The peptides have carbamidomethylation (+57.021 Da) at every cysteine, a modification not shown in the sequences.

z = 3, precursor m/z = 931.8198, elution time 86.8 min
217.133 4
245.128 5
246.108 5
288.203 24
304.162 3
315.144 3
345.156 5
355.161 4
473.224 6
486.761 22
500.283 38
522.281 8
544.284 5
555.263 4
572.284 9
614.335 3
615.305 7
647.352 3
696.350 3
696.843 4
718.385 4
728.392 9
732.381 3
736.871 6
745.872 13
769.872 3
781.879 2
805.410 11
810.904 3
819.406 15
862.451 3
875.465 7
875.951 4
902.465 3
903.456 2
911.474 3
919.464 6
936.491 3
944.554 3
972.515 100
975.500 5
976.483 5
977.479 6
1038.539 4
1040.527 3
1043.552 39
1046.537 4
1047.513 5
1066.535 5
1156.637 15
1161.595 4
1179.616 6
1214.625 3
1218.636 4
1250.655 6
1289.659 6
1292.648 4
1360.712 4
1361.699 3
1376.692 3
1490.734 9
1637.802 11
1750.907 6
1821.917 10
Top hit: TGWQVPLHIDAASGGFIAPFLDPDLR (0.99)
Modifications: none
Calculated monoisotopic mass: 2792.4286 Da
Error: +3.2 ppm
Explained intensity: 77%
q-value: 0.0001
Protein match: Glutamate decarboxylase (gad, P73043)
Location: 237-262
Species: Synechocystis sp.
Neutral mass: 2792.438 Da
Peak labels: 217.133 (int PF-CO) | 245.128 (int PF) | 288.203 (y(2)) | 315.144 (int WQ) | 345.156 (b(3)) | 486.761 (y(8)++) | 500.283 (y(4)) | 522.281 (y(9)++) | 544.284 (a(5)) | 555.263 (b(5)-NH3) | 572.284 (b(5)) | 615.305 (y(5)) | 647.352 (int PLHIDA) | 728.392 (y(6)) | 736.871 (b(15)-H2O++) | 745.872 (b(15)++) | 810.904 (b(16)-NH3++) | 819.406 (b(16)++) | 875.465 (y(7)) | 875.951 (b(17)++) | 902.465 (b(8)-NH3) | 911.474 (b(18)++) | 919.464 (b(8)) | 972.515 (y(8)) | 1043.552 (y(9)) | 1156.637 (y(10)) | 1218.636 (b(11)) | 1289.659 (b(12)) | 1360.712 (y(12)) | 1376.692 (b(13)) | 1490.734 (b(15)) | 1637.802 (b(16)) | 1750.907 (b(17)) | 1821.917 (b(18))

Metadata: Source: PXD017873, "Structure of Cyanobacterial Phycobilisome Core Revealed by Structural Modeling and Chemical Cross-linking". Material from Synechocystis sp. PCC 6803 substr. GT-S was analysed. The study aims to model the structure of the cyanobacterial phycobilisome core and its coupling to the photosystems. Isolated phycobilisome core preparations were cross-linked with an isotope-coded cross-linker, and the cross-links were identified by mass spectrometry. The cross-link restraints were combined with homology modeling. Protein digestion was performed with trypsin. Mass spectrometer used: Q Exactive HF.